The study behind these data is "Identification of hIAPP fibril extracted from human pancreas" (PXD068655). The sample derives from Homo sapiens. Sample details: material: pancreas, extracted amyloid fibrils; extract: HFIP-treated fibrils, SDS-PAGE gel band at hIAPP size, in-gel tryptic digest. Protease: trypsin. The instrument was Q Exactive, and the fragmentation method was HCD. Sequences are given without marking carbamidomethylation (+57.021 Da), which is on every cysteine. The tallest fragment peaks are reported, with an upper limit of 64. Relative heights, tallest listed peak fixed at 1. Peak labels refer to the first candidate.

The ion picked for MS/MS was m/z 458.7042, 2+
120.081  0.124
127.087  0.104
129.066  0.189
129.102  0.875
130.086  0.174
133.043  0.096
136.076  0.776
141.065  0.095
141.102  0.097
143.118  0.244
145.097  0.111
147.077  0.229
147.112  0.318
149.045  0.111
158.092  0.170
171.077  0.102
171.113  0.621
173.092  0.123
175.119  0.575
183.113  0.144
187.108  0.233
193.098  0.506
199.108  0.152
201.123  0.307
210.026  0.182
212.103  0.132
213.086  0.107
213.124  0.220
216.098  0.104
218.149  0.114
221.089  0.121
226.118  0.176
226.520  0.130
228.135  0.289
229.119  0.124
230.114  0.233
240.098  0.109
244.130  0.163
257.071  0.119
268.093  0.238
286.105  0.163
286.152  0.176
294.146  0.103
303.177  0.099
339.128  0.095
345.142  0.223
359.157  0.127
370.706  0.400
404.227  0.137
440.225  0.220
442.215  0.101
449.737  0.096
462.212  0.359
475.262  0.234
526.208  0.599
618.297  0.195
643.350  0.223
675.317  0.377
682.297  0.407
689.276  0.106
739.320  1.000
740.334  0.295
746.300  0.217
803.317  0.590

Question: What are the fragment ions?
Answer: 175.12 y1 | 526.21 y4 | 689.28 y5 | 345.14 y5²⁺ | 746.30 y6 | 803.32 y7 | 171.11 b2 | 228.14 b3 | 158.09 y1-NH3 | 462.21 y4-CH4SO | 682.30 y6-CH4SO | 739.32 y7-CH4SO | 143.12 a2 | 136.08 imm. Y

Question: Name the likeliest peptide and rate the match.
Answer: LGGYGM[Oxidation]M[Oxidation]R
Estimated probability: 99%

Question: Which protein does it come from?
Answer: NADH-ubiquinone oxidoreductase chain 4 (MT-ND4, P03905), residues 238 to 245.